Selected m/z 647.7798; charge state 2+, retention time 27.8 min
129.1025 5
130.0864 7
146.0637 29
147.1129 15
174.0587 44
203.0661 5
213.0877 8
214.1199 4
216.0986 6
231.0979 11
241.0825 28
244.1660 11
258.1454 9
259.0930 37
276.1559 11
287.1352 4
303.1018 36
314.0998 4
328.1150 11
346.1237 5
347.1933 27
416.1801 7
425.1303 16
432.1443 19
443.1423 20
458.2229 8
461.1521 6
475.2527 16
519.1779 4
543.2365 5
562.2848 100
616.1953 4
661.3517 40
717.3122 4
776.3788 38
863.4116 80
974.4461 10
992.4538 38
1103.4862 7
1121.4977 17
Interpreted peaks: 129.1025 [y1-H2O] | 130.0864 [y1-NH3] | 146.0637 [a1] | 147.1129 [y1] | 174.0587 [b1] | 203.0661 [int. SD] | 216.0986 [int. SQ] | 231.0979 [int. EE-CO] | 241.0825 [int. EE-H2O] | 258.1454 [y2-H2O] | 259.0930 [int. EE] | 276.1559 [y2] | 287.1352 [int. SQA] | 303.1018 [b2] | 328.1150 [int. EES-H2O] | 346.1237 [int. EES] | 347.1933 [y3] | 416.1801 [int. SQAE] | 432.1443 [b3] | 458.2229 [y4-NH3] | 461.1521 [int. EESD] | 475.2527 [y4] | 519.1779 [b4] | 562.2848 [y5] | 616.1953 [b5-H2O] | 661.3517 [y6] | 776.3788 [y7] | 863.4116 [y8] | 974.4461 [y9-H2O] | 992.4538 [y9] | 1103.4862 [y10-H2O] | 1121.4977 [y10]
Putative peptide: (ac)-MEESDVSQAEK, probability 0.99
Chemical formula: C51H83N13O24S; Observed mass: 1293.545 Da; Order taken from the database: none

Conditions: The sample comes from Homo sapiens. Fragmentation was carried out by HCD.